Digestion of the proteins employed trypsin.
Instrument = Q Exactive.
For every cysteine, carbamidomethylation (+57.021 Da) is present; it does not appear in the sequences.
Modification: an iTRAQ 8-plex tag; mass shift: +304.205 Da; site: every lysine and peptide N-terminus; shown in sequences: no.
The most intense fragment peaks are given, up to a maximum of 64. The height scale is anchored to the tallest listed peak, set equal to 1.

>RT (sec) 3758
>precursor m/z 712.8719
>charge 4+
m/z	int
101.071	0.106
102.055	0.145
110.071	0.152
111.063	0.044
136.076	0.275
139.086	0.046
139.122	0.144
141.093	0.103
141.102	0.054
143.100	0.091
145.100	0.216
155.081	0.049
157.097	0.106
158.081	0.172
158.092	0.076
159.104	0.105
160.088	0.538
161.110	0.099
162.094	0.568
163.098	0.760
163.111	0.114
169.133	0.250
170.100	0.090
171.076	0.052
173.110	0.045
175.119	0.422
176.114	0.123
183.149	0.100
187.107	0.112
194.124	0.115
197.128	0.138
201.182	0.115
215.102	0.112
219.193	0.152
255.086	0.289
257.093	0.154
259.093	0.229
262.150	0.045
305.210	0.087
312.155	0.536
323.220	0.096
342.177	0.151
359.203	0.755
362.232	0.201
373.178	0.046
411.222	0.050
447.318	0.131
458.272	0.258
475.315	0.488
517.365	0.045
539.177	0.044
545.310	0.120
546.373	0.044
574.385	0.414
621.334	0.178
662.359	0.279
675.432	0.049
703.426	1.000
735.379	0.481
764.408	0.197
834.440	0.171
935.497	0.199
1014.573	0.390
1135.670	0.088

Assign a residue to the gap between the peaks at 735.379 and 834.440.
The residue matching the gap of 99.061 is valine (V), residue mass 99.068.

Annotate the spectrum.
101.07 Q immonium; 102.06 E immonium; 136.08 Y immonium; 158.09 y(1)-NH3; 169.13 int. PV-CO; 175.12 y(1); 187.11 int. VD-CO; 197.13 int. PV; 215.10 int. VD; 262.15 y(2); 305.21 whole tag; 312.16 int. PVD; 342.18 y(3)-NH3; 359.20 y(3); 362.23 b(1); 411.22 int. PVDV; 447.32 a(2); 458.27 y(4); 475.32 b(2); 574.39 b(3); 621.33 y(5); 675.43 a(4); 703.43 b(4); 735.38 y(6); 834.44 y(7); 935.50 y(8); 1014.57 b(7)

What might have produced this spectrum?
GLVEPVDVVDNADGTQTVNYVPSR (0.99)

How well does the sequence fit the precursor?
The m/z should be 712.8712 in theory, so the error is +1.0 ppm.

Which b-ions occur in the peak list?
b1, b2, b3, b4 and b7.

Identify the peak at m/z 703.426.
m/z 703.426, ion b(4), the first 4 residues (GLVE), charge 1+.